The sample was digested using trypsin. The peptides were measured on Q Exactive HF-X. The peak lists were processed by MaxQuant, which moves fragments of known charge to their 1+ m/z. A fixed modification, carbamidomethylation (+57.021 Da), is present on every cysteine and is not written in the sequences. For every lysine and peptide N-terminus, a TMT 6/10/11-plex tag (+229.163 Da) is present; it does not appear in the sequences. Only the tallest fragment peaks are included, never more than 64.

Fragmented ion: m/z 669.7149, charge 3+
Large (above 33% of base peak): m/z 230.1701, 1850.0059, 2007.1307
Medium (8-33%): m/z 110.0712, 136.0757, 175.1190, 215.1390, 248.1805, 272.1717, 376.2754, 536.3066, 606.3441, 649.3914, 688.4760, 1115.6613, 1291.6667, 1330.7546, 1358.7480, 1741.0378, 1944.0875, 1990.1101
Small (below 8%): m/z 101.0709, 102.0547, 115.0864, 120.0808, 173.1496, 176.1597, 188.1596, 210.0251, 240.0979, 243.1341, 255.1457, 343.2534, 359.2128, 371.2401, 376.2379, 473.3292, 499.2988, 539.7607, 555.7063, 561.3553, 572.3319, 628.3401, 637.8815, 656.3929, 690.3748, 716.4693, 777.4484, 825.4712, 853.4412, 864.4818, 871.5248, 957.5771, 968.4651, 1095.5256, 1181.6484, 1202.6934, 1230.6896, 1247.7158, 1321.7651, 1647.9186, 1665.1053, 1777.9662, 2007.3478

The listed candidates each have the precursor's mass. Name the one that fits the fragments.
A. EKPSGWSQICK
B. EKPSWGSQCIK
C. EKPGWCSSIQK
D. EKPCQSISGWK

A = EKPSGWSQICK. For the b and y ions, the match counts are 12 for A, 10 for B, 4 for C and 4 for D.

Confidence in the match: 99%
Assigned peaks: {"376.2754": "y1", "536.3066": "y2", "649.3914": "y3", "777.4484": "y4", "864.4818": "y5", "1291.6667": "y9", "359.2128": "b1", "716.4693": "b2", "957.5771": "b5", "572.3319": "b6++", "1230.6896": "b7", "1358.7480": "b8", "688.4760": "a2", "1202.6934": "a7", "1330.7546": "a8", "2007.1307": "parent", "101.0709": "immonium Q", "102.0547": "immonium E", "230.1701": "intact tag"}